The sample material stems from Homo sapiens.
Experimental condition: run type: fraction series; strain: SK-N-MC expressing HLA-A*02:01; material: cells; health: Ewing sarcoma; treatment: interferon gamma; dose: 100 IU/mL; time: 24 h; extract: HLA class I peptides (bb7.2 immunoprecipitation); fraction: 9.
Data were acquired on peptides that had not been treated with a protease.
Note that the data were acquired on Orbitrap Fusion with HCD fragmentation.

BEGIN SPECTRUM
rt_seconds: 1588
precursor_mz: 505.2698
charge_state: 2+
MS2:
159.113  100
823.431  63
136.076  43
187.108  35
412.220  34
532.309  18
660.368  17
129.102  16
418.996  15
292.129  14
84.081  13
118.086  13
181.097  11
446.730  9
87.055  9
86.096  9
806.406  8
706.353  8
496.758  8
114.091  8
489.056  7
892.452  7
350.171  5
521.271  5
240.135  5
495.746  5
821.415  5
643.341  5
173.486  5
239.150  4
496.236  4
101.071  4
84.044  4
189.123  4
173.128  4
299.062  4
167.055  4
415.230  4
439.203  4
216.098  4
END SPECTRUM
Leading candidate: SVYQKTNAV [high]
Modifications: none | Precursor error: +1.0 ppm | Bonds covered: 5 of 8 | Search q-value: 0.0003 | Protein: Drebrin-like protein (DBNL, Q9UJU6) | Organism: Homo sapiens | Measured neutral mass: 1008.525 Da
Annotated peaks: immonium Q-NH3 = 84.044, immonium K-NH3 = 84.081, immonium N = 87.055, immonium Q = 101.071, y1+ = 118.086, immonium Y = 136.076, a2+ = 159.113, b2+ = 187.108, y2+ = 189.123, TN internal = 216.098, YQ internal = 292.129, b3+ = 350.171, y7++ = 412.220, KTNA internal = 415.230, b8++ = 446.730, p-NH3++ = 496.758, YQKT internal = 521.271, y5+ = 532.309, y6-NH3+ = 643.341, y6+ = 660.368, y7-NH3+ = 806.406, b7+ = 821.415, y7+ = 823.431, b8+ = 892.452